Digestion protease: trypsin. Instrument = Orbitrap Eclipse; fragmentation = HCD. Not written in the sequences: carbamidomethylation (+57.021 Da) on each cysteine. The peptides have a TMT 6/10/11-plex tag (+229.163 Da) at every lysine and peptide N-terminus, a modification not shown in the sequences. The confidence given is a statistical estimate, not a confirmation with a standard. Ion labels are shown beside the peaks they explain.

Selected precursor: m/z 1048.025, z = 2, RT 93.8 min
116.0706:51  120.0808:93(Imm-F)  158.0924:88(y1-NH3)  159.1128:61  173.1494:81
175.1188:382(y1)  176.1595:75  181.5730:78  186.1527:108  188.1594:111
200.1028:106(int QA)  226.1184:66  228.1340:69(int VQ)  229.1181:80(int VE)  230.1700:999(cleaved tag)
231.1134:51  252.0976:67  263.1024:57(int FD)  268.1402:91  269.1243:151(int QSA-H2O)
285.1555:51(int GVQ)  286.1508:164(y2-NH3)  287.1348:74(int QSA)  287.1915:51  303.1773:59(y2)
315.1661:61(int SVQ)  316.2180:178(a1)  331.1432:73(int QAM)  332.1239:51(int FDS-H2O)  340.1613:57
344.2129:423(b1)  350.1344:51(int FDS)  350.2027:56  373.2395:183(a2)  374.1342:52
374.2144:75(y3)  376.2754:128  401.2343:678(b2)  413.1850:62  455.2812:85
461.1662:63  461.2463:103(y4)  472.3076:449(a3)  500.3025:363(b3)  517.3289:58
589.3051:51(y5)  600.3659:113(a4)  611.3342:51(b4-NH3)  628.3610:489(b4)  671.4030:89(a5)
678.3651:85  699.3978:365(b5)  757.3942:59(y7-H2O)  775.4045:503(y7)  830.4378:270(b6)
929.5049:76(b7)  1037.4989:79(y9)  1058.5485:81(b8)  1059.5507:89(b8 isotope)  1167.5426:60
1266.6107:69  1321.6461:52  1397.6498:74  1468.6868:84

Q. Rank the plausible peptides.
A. NGVQAMVEFDSVQSAQR
Confidence in the match: 99%

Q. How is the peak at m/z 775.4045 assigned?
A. At m/z 775.4045: y7, corresponding to the last 7 residues (SVQSAQR), charge 1+.

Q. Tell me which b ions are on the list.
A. b1, b2, b3, b4, b5, b6, b7 and b8.

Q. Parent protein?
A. Heterogeneous nuclear ribonucleoprotein L (Hnrnpl, Q8R081), residues 227 to 243.